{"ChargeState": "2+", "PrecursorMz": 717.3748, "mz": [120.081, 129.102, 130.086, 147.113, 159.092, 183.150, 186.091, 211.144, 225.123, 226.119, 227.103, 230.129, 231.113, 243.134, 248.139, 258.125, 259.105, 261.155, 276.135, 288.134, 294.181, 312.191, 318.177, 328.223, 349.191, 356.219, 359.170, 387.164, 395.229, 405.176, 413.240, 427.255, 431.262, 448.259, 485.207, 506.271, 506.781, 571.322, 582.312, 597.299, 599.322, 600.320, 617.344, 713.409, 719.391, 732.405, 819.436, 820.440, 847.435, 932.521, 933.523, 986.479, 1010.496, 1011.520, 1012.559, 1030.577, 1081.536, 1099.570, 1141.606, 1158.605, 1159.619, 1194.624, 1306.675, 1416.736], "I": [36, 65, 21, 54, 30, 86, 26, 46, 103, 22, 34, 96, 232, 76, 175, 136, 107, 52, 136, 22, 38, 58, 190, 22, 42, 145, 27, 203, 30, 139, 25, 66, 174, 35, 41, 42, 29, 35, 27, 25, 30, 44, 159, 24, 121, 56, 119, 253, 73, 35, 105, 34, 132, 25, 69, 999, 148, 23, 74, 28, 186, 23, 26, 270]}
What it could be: {"QFEPLTTWLGNK": 0.99}
Mods: none
Calculated monoisotopic mass: 1432.7351 Da
Error: -0.0 ppm
Matched intensity: 36%
Bond coverage: 9 of 11
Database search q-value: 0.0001
Precursor neutral mass: 1432.735 Da
Assignments: 120.08 Imm-F | 129.10 y1-H2O | 130.09 y1-NH3 | 147.11 y1 | 159.09 Imm-W | 248.14 a2 | 258.13 b2-H2O | 259.11 b2-NH3 | 261.16 y2 | 276.14 b2 | 294.18 int. PLT-H2O | 312.19 int. PLT | 318.18 y3 | 387.16 b3-H2O | 405.18 b3 | 413.24 int. PLTT | 431.26 y4 | 485.21 b4-NH3 | 506.78 y9-NH3^2 | 597.30 b5-H2O | 599.32 int. PLTTW | 600.32 y5-NH3 | 617.34 y5 | 819.44 y7 | 932.52 y8 | 1158.61 y10

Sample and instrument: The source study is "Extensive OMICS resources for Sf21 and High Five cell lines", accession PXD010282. Species listed for the study: Spodoptera frugiperda and Trichoplusia ni. Proteolysis was carried out with trypsin. The software merged each recognised isotope cluster into one peak at charge 1.